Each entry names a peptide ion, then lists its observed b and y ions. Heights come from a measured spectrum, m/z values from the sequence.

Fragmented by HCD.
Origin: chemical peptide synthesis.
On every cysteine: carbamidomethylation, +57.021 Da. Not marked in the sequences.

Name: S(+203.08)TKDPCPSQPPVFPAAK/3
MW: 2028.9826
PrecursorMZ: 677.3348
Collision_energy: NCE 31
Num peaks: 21
147.113 6 y1+
218.150 6 y2+
289.187 1 y3+
365.218 5 y7++
386.240 49 y4+
413.745 33 y8++
533.308 18 y5+
569.816 6 y11++
649.832 3 y12++
698.358 20 y13++
729.429 15 y7+
755.872 5 y14++
819.919 12 y15++
826.482 100 y8+
870.443 1 y16++
954.541 4 y9+
1041.573 3 y10+
1138.625 33 y11+
1298.656 3 y12+
1395.709 31 y13+
1510.736 6 y14+

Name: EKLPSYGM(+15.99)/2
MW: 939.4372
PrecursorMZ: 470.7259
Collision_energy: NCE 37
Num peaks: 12
166.053 100 y1+
223.075 98 y2+
258.145 19 b2+
371.229 43 b3+
386.138 22 y3+
473.170 7 y4+
555.314 2 b5+
570.223 28 y5+
683.307 4 y6+
718.377 1 b6+
775.398 2 b7+
811.402 1 y7+

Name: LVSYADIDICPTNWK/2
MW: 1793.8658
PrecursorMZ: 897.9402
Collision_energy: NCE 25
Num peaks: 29
147.113 6 y1+
213.160 35 b2+
300.192 22 b3+
333.192 13 y2+
447.235 11 y3+
463.255 4 b4+
534.292 11 b5+
548.283 3 y4+
631.298 7 y10++
645.336 72 y5+
649.319 20 b6+
666.816 2 y11++
748.348 7 y12++
762.403 10 b7+
791.864 14 y13++
805.366 66 y6+
841.398 2 y14++
877.430 13 b8+
918.450 31 y7+
990.514 8 b9+
1033.477 100 y8+
1146.561 34 y9+
1150.545 4 b10+
1261.588 71 y10+
1332.625 58 y11+
1348.645 1 b12+
1495.689 16 y12+
1582.721 48 y13+
1681.789 1 y14+

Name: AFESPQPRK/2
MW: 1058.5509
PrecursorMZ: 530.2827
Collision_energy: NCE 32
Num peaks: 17
147.113 2 y1+
219.113 78 b2+
303.214 1 y2+
313.193 19 y5++
348.155 18 b3+
356.709 26 y6++
400.267 24 y3+
421.230 19 y7++
435.187 8 b4+
494.764 29 y8++
528.325 7 y4+
625.378 100 y5+
660.299 1 b6+
712.410 83 y6+
841.453 90 y7+
913.453 1 b8+
988.521 3 y8+

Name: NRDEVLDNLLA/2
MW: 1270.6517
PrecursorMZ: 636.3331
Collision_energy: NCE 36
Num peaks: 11
203.139 15 y2+
271.151 1 b2+
386.178 2 b3+
421.704 1 b7++
515.221 10 b4+
535.267 8 b9++
614.289 34 b5+
727.373 18 b6+
842.400 56 b7+
956.443 100 b8+
1069.527 29 b9+

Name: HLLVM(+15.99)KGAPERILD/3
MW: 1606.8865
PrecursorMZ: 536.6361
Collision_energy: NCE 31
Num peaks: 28
134.045 3 y1+
247.129 2 y2+
251.150 52 b2+
305.673 2 b5++
364.234 14 b3+
369.720 3 b6++
371.708 35 y6++
398.231 12 b7++
407.227 3 y7++
433.749 24 b8++
435.738 2 y8++
463.303 26 b4+
499.785 8 y9++
516.314 11 y4+
573.303 9 y10++
610.338 18 b5+
622.837 8 y11++
624.848 2 b11++
645.357 6 y5+
679.379 30 y12++
681.390 2 b12++
735.921 16 y13++
738.433 6 b6+
742.409 87 y6+
813.446 16 y7+
866.492 3 b8+
870.468 100 y8+
998.563 8 y9+

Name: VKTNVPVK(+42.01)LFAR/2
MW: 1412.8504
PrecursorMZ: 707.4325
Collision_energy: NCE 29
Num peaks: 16
175.119 2 y1+
228.171 14 b2+
329.218 5 b3+
393.224 2 y3+
436.771 4 y7++
443.261 7 b4+
506.309 3 y4+
542.330 13 b5+
657.898 14 y11++
676.414 2 y5+
775.482 2 y6+
872.535 100 y7+
971.604 9 y8+
1085.647 16 y9+
1168.709 6 b10+
1186.694 46 y10+